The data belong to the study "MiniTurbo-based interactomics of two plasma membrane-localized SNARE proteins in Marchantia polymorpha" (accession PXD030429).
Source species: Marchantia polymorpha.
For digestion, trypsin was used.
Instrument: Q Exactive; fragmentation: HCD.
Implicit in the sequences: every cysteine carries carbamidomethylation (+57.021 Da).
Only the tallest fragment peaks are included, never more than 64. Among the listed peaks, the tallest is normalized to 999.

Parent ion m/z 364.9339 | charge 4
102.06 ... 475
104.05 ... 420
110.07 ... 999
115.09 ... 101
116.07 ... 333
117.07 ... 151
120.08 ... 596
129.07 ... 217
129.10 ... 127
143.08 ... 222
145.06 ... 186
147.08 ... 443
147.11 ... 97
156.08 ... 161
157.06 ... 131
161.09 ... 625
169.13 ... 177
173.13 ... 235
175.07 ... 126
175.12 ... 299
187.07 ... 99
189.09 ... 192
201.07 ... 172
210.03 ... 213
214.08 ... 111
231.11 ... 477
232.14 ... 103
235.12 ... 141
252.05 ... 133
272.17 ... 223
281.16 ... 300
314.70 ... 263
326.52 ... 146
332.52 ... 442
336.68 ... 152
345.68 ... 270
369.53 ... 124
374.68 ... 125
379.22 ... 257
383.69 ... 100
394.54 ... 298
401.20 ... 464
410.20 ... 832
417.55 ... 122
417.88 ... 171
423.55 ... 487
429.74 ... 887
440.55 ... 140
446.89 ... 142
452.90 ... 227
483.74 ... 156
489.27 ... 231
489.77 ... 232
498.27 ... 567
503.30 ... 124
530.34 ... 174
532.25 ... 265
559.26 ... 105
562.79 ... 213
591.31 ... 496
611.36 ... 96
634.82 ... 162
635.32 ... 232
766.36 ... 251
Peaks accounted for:
mz,ion
175.12,y1
272.17,y2
314.70,y5 2+
379.22,y6 2+
429.74,y7 2+
498.27,y8 2+
332.52,y8 3+
562.79,y9 2+
591.31,y10 2+
394.54,y10 3+
634.82,y11 2+
423.55,y11 3+
189.09,b2
611.36,y5-NH3
489.27,y8-H2O 2+
489.77,y8-NH3 2+
161.09,a2
117.07,internal SG-CO
145.06,internal SG
147.08,internal SS-CO
157.06,internal SS-H2O
175.07,internal SS
187.07,internal GE
102.06,imm E
110.07,imm H
635.32,y11 2+ isotope
Peptide candidates:
- TSSGEHTESLRPR (99%)
Formula: C58H97N21O23
Monoisotopic mass: 1455.7066 Da
Error: -0.1 ppm
Explained intensity: 51%
Species: Marchantia polymorpha
Stretches of unproven order: T1-S2, S9-R11